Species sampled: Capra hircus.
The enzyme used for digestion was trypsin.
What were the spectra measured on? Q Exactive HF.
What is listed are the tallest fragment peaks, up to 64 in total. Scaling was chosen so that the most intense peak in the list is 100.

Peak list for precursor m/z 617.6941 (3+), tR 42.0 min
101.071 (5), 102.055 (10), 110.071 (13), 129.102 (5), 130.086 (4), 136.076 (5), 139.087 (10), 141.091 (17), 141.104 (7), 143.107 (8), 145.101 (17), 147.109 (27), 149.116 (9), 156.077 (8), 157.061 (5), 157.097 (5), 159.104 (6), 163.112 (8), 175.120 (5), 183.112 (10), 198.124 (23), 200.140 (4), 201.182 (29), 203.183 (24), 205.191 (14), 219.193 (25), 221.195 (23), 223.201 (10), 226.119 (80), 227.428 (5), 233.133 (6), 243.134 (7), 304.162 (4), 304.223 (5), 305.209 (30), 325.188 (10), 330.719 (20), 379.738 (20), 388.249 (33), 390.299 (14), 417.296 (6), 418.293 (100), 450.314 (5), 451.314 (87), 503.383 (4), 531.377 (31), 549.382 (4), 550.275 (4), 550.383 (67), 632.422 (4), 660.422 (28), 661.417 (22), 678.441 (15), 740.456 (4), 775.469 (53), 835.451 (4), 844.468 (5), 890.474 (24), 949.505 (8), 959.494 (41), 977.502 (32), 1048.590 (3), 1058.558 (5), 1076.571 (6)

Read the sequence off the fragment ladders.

The neutral mass is 1850.060 Da for the 3+ precursor at m/z 617.6941.

Here is the y series, read from the C-terminus and starting from water plus a proton (19.018):
y1 451.314: +432.296 = K(+304.21)
y2 550.383: +99.069 = V
y3 678.441: +128.058 = Q
From the final y ion to the full peptide (MH+): 1172.63 = an open gap

Reading the b ions from the N-terminus, with a proton (1.007) as the start:
b1 418.293: +417.286 = L/I with the terminal +304.21
b2 531.377: +113.084 = L/I
b3 660.422: +129.045 = E
b5 890.474: +230.052 = a gap consistent with D + D
b6 977.502: +87.028 = S
b7 1076.571: +99.069 = V

b 1076.571 plus y 678.441 differs from the neutral mass plus two protons by 97.06 = P

Reading, N- to C-terminus: (+304.21)-LLE[230.052]SVPQVK(+304.21) (unresolved stretches are given as masses). I and L are not distinguished.

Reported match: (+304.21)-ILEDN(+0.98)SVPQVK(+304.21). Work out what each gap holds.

Gap 230.052 -> DN(+0.98) (230.054)
Its calculated mass is 1850.061 Da, and the precursor gives 1850.060.

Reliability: 98%
Fragment assignments:
* 101.071 = Q immonium
* 102.055 = E immonium
* 198.124 = PQ-28 internal
* 226.119 = PQ internal
* 243.134 = LE internal
* 305.209 = intact tag
* 379.738 = y(4)-17^2
* 388.249 = y(4)^2
* 390.299 = a(1)
* 418.293 = b(1)
* 451.314 = y(1)
* 503.383 = a(2)
* 531.377 = b(2)
* 550.383 = y(2)
* 632.422 = a(3)
* 660.422 = b(3)
* 661.417 = y(3)-17
* 678.441 = y(3)
* 890.474 = b(5)
* 949.505 = a(6)
* 959.494 = b(6)-18
* 977.502 = b(6)
* 1058.558 = b(7)-18
* 1076.571 = b(7)